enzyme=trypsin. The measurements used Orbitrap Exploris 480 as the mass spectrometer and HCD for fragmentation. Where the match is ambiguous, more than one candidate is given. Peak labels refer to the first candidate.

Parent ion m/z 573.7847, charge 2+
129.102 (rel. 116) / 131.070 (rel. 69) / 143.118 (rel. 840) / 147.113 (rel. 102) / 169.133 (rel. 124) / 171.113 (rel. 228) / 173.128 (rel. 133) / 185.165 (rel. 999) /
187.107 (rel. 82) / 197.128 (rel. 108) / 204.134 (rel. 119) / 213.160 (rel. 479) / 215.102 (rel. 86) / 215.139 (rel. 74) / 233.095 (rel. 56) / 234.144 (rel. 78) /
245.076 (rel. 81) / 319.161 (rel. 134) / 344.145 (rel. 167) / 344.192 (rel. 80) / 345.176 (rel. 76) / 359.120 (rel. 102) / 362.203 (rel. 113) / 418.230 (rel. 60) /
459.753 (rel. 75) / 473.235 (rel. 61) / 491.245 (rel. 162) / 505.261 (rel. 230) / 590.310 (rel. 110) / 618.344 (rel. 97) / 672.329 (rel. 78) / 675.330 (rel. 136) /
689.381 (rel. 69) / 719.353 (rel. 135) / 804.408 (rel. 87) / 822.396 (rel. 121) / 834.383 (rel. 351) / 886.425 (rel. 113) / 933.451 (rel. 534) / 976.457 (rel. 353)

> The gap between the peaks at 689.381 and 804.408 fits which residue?
Difference 115.027, in line with aspartate (D) (residue mass 115.027).

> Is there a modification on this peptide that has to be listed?
No modification to report.

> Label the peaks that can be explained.
147.113 -> y1 | 204.134 -> y2 | 319.161 -> y3 | 418.230 -> y4 | 505.261 -> y5 | 618.344 -> y6 | 689.381 -> y7 | 804.408 -> y8 | 976.457 -> y10 | 171.113 -> b2 | 129.102 -> y1-H2O | 187.107 -> y2-NH3 | 143.118 -> a2 | 359.120 -> int GDDA

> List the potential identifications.
AVGDDAISVDGK - 99%

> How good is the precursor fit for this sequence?
The calculated value is m/z 573.7855, and the resulting error is -1.4 ppm.

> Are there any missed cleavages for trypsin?
No, none.

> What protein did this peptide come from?
Glyceraldehyde-3-phosphate dehydrogenase (AXG93_4577s1050, A0A176W4W7), residues 128 to 139.

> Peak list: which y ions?
y1, y2, y3, y4, y5, y6, y7, y8 and y10.